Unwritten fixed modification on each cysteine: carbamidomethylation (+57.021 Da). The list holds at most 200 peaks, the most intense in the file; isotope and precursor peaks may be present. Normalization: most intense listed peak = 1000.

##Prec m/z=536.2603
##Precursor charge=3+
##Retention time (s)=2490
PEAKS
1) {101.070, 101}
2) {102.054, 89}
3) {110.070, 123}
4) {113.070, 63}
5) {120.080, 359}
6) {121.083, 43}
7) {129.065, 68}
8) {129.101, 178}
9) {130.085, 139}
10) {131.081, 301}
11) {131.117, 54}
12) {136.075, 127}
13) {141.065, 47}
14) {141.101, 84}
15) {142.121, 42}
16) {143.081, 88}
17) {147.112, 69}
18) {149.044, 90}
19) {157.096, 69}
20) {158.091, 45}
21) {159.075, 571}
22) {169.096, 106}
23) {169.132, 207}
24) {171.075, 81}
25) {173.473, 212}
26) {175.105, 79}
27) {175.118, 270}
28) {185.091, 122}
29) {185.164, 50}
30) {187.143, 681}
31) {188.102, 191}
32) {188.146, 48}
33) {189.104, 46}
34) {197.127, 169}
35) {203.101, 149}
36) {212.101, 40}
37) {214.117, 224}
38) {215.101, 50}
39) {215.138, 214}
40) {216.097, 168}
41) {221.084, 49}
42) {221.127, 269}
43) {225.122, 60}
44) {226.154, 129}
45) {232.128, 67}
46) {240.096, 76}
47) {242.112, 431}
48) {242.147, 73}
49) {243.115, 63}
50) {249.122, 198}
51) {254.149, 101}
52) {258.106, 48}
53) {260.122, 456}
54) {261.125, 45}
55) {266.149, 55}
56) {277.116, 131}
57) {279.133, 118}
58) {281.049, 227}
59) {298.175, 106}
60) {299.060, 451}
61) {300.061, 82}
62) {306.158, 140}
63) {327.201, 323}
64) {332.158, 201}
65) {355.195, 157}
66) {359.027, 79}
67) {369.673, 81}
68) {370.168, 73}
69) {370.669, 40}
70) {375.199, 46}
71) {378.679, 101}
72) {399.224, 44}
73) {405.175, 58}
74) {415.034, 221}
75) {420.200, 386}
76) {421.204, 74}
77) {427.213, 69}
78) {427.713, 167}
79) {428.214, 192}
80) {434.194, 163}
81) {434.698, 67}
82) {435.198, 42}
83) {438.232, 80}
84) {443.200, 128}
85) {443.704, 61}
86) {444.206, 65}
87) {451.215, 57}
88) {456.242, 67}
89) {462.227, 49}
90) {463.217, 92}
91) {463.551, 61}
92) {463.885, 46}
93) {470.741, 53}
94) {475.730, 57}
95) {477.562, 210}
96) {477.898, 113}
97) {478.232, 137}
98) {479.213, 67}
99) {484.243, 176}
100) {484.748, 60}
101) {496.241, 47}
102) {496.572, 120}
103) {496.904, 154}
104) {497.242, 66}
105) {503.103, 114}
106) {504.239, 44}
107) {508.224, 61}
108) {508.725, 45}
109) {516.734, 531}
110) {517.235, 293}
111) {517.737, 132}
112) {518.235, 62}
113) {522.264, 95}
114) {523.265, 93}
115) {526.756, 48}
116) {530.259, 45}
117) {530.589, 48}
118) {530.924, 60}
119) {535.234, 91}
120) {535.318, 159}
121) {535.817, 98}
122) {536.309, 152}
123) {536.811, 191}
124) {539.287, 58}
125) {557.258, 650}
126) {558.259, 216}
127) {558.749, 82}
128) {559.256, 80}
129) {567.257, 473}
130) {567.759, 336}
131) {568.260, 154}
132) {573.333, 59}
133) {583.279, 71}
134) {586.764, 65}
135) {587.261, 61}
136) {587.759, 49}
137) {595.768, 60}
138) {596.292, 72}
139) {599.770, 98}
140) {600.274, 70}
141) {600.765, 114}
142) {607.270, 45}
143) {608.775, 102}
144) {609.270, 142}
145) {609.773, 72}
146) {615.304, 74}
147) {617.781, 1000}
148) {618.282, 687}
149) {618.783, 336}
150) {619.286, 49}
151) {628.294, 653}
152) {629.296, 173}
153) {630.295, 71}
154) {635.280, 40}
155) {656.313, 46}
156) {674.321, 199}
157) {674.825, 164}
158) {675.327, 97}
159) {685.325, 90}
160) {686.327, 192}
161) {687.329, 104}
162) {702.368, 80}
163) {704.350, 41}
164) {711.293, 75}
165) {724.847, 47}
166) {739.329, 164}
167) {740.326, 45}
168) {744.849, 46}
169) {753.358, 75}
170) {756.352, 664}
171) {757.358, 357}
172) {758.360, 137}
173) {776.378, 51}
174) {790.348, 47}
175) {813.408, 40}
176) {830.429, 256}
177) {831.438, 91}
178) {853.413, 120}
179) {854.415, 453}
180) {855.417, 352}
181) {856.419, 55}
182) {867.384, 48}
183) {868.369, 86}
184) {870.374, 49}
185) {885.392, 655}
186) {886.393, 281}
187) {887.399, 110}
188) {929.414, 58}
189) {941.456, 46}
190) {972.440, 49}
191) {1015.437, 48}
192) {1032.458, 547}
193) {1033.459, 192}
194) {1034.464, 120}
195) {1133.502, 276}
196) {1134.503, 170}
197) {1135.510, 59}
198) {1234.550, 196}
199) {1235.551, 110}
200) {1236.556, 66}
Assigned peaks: 175.118 y1 +R; 306.158 y2 +M; 420.200 y3 +N; 557.258 y4 +H; 279.133 y4^2; 628.294 y5 +A; 756.352 y6 +Q; 378.679 y6^2; 885.392 y7 +E; 443.200 y7^2; 1032.458 y8 +F; 516.734 y8^2; 1133.502 y9 +T; 567.257 y9^2; 1234.550 y10 +T; 617.781 y10^2; 674.321 y11^2 +I; 724.847 y12^2 +T; 753.358 y13^2 +G; 159.075 b2 +TG; 260.122 b3 +T; 158.091 y1-NH3; 739.329 y6-NH3; 370.168 y6-NH3^2; 867.384 y7-H2O; 868.369 y7-NH3; 434.194 y7-H2O^2; 1015.437 y8-NH3; 508.224 y8-NH3^2; 558.749 y9-NH3^2; 608.775 y10-H2O^2; 609.270 y10-NH3^2; 744.849 y13-NH3^2; 141.065 b2-H2O; 242.112 b3-H2O; 355.195 b4-H2O; 456.242 b5-H2O; 704.350 b7-H2O; 131.081 a2; 232.128 a3; 175.105 internal TT-CO; 185.091 internal TT-H2O; 187.143 internal TI-CO; 197.127 internal TI-H2O; 203.101 internal TT; 215.138 internal TI; 221.127 internal TF-CO; 240.096 internal EQ-H2O; 249.122 internal TF; 258.106 internal EQ; 277.116 internal FE; 405.175 internal FEQ; 479.213 internal TTFE; 101.070 Imm-Q; 102.054 Imm-E; 110.070 Imm-H; 120.080 Imm-F; 121.083 Imm-F 13C; 188.146 internal TI-CO 13C; 243.115 b3-H2O 13C; 261.125 b3 13C; 370.669 y6-NH3^2 13C; 421.204 y3 13C; 434.698 y7-H2O^2 13C; 435.198 y7-H2O^2 13C2; 443.704 y7^2 13C; 444.206 y7^2 13C2; 508.725 y8-NH3^2 13C; 517.235 y8^2 13C; 517.737 y8^2 13C2; 518.235 y8^2 13C3; 558.259 y4 13C; 567.759 y9^2 13C; 568.260 y9^2 13C2; 609.773 y10-NH3^2 13C; 618.282 y10^2 13C; 618.783 y10^2 13C2; 619.286 y10^2 13C3; 629.296 y5 13C; 630.295 y5 13C2; 674.825 y11^2 13C; 675.327 y11^2 13C2; 740.326 y6-NH3 13C; 757.358 y6 13C; 758.360 y6 13C2; 886.393 y7 13C; 887.399 y7 13C2; 1033.459 y8 13C; 1034.464 y8 13C2; 1134.503 y9 13C; 1135.510 y9 13C2; 1235.551 y10 13C; 1236.556 y10 13C2
Proposed sequence: TGTITTFEQAHNMR
Probability correct: 99%
Molecular formula: C67H107N21O23S; Precursor error: +1.3 ppm; Cleavages seen: 13 of 13; Measured neutral mass: 1605.759 Da; Order not fixed by the main ion series: none
Looks chimeric with: NTPAYFAER (2+, m/z 534.76): 216.097 b2; 375.199 y3; 522.264 y4; 685.325 y5; 853.413 y7

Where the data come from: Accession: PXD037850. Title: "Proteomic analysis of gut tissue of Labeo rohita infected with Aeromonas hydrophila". The sample was taken from Labeo rohita. The sample: material: intestine tissue; treatment: vehicle (PBS injection); time: 48 hours post infection. The digest was prepared with trypsin. Acquired on Orbitrap Fusion with HCD.